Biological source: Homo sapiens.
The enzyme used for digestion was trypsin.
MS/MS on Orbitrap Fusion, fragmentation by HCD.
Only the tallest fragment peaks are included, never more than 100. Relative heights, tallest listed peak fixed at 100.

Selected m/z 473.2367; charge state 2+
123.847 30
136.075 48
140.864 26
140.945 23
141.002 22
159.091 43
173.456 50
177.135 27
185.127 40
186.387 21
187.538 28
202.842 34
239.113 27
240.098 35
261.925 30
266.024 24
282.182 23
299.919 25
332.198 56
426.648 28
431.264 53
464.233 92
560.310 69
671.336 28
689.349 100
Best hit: QQEEVFR(+10.01)
ID confidence: very high
Intensity explained: 51% | Bonds covered: 5 of 6 | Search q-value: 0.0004 | Protein: Arginine/serine-rich coiled-coil protein 2 (RSRC2, Q7L4I2) | Residues: 395-401 | Taxon: Homo sapiens | Precursor neutral mass: 944.459 Da | Residues whose order the peaks leave open: none
Interpreted peaks: y1 (185.127); b2-H2O (239.113); b2-NH3 (240.098); y2 (332.198); y3 (431.264); prec-H2O++ (464.233); y4 (560.310); y5-H2O (671.336); y5 (689.349)